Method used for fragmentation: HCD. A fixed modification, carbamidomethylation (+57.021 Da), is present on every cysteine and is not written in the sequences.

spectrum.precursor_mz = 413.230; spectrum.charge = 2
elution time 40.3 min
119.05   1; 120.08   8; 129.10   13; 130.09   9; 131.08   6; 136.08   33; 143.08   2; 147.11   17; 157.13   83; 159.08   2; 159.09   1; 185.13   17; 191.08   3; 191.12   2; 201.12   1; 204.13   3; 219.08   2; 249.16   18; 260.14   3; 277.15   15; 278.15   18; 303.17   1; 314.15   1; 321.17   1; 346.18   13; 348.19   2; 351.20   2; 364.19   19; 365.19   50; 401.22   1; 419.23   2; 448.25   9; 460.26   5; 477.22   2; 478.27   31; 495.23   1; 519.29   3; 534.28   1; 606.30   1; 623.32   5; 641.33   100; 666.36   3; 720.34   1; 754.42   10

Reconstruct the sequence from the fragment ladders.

Converting the precursor at m/z 413.230 (2+) to neutral mass gives 824.445 Da.

The y series goes from the C-terminus, and its starting value is water plus a proton (19.018):
y1 147.11: +128.09 = K
y2 278.15: +131.04 = M
y3 365.19: +87.04 = S
y4 478.27: +113.08 = L/I
y5 641.33: +163.06 = Y
y6 754.42: +113.09 = L/I
What is left from the last y ion to MH+: 71.03 = A

b ladder from the N-terminus, baseline proton = 1.007:
b2 185.13: +184.12 = a gap, perhaps A + L/I
b3 348.19: +163.06 = Y

matched_peptide = ALYLSMK; calculated_mass = 824.447 Da. Note that the steps do not separate L from I.

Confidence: very high
Fragment assignments: 147.11: y1 | 278.15: y2 | 365.19: y3 | 478.27: y4 | 641.33: y5 | 321.17: y5²⁺ | 754.42: y6 | 185.13: b2 | 348.19: b3 | 129.10: y1-H2O | 130.09: y1-NH3 | 260.14: y2-H2O | 460.26: y4-H2O | 623.32: y5-H2O | 157.13: a2 | 191.08: internal SM-CO | 201.12: internal LS | 219.08: internal SM | 249.16: internal LY-CO | 277.15: internal LY | 346.18: internal YLS-H2O | 364.19: internal YLS | 495.23: internal YLSM | 136.08: Y immonium